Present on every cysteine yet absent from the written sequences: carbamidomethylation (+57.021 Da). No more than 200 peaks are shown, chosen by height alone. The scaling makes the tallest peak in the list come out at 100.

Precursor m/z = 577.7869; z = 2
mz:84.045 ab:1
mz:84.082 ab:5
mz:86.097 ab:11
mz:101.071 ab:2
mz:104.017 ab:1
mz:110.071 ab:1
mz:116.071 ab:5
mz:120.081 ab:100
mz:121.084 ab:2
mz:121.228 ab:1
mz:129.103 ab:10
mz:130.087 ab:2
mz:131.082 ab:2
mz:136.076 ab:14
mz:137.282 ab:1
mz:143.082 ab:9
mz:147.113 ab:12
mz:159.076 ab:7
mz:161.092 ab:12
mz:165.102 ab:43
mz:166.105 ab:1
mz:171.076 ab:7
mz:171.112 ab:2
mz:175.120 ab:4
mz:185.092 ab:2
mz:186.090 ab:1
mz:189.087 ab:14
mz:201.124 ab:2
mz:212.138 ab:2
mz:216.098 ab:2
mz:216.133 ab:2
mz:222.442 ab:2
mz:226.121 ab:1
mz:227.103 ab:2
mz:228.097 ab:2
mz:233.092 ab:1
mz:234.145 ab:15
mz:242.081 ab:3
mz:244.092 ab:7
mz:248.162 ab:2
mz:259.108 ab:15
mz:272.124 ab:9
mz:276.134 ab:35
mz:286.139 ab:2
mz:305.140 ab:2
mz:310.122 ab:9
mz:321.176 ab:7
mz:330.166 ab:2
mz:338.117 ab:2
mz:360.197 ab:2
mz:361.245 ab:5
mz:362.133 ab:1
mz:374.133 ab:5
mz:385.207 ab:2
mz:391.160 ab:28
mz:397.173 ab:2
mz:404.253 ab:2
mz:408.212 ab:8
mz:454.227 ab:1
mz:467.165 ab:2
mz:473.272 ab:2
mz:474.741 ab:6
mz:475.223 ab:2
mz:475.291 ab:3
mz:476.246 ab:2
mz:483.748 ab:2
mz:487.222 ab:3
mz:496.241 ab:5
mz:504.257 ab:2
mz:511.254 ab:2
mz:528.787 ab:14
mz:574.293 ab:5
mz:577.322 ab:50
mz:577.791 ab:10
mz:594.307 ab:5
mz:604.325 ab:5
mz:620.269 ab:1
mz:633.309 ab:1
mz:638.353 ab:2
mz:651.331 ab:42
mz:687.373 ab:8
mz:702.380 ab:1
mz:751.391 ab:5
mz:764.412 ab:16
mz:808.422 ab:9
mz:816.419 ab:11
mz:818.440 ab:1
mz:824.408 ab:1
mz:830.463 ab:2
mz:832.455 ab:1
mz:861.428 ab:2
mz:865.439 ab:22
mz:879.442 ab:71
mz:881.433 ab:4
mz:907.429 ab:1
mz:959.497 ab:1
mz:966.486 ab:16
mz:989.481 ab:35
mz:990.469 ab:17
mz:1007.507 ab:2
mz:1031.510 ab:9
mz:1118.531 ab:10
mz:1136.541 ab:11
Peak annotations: 84.045 (imm(Q-NH3)) | 84.082 (imm(K-NH3)) | 86.097 (imm(L/I)) | 101.071 (imm(Q)) | 120.081 (imm(F)) | 121.084 (imm(F) M+1) | 129.103 (y1-H2O) | 130.087 (y1-NH3) | 147.113 (y1) | 171.112 (int(LG)) | 216.098 (int(QD-CO)) | 216.133 (y2-H2O) | 234.145 (y2) | 244.092 (int(QD)) | 259.108 (b2-NH3) | 276.134 (b2) | 286.139 (int(DLG)) | 321.176 (y3) | 374.133 (b3-NH3) | 385.207 (int(DLGV)) | 391.160 (b3) | 408.212 (y4) | 487.222 (b4-NH3) | 504.257 (y10^2+) | 577.791 (p^2+) | 594.307 (y6) | 651.331 (y7) | 764.412 (y8) | 861.428 (y9-H2O) | 879.442 (y9) | 989.481 (y10-H2O) | 1007.507 (y10)
Peptide call: FQDLGVSSSSK
Est. probability: 0.99
Modifications: none; Calculated mass: 1153.5615 Da; Cleavages seen: 9 of 10; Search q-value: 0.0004

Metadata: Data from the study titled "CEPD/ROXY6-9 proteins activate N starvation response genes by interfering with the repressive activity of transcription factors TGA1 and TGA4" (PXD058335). The sample was obtained from Arabidopsis thaliana. Experimental condition: strain: Col-0; material: root; treatment: biotin 150 µM, 1 h; extract: streptavidin pull-down of biotinylated proteins. Digestion of the proteins employed trypsin. Spectrometer: Q Exactive HF. Note that fragments of known charge are reported as if singly charged.